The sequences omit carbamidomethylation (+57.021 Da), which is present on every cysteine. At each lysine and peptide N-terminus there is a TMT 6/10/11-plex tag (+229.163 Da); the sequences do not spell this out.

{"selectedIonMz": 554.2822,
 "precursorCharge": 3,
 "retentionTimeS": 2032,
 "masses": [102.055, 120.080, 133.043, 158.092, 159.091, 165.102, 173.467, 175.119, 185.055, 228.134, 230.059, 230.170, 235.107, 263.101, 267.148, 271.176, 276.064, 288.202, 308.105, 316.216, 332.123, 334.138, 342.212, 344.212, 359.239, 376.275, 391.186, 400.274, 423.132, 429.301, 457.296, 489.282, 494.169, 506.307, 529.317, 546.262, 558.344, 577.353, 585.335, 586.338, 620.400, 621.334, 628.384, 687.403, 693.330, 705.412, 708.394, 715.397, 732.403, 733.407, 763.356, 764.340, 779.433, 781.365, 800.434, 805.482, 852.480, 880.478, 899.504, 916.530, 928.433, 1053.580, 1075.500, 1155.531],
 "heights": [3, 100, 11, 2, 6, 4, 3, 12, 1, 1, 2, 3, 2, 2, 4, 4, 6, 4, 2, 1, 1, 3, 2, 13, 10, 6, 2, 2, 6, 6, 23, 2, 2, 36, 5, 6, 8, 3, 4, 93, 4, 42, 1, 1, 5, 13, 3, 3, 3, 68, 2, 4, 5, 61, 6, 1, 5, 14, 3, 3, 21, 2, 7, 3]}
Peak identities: 102.055: E immonium, 120.080: F immonium, 133.043: C(cam) immonium, 158.092: y1-17, 175.119: y1, 230.170: intact tag, 235.107: int. DF-28, 263.101: int. DF, 271.176: y2-17, 276.064: int. CD, 288.202: y2, 308.105: int. FC, 316.216: a1, 334.138: int. DFA, 342.212: y3-17, 344.212: b1, 359.239: y3, 391.186: y6^2, 423.132: int. FCD, 429.301: a2, 457.296: b2, 489.282: y4-17, 494.169: int. CDFA, 506.307: y4, 558.344: a3, 586.338: b3, 621.334: y5, 705.412: a4, 715.397: b4-18, 733.407: b4, 763.356: y6-18, 764.340: y6-17, 781.365: y6, 852.480: a5, 880.478: b5, 928.433: y7, 1075.500: y8, 1155.531: b7
Shortlist:
* NLEFFCDFALR - high, 99%
Mods: only the fixed ones
Matched intensity: 87%
Bonds covered: 10 of 10
Source protein: Small ribosomal subunit protein uS10m (CTHT_0022500, G0S4E2)
Location: 177-187
Organism: Chaetomium thermophilum
Neutral mass: 1659.825 Da
Residues whose order the peaks leave open: none

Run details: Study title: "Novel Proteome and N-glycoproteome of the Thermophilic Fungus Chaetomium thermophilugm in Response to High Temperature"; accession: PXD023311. This one is from Thermochaetoides thermophila. Sample conditions: strain: CGMCC 3.17990; material: mycelium; medium: CCM medium; time: 3 days growth; temperature: 30, 50 and 55 °C mixed in one TMT set; fraction: 13. Enzyme used for proteolysis: trypsin. Fragment spectra were generated by HCD and measured on Q Exactive Plus.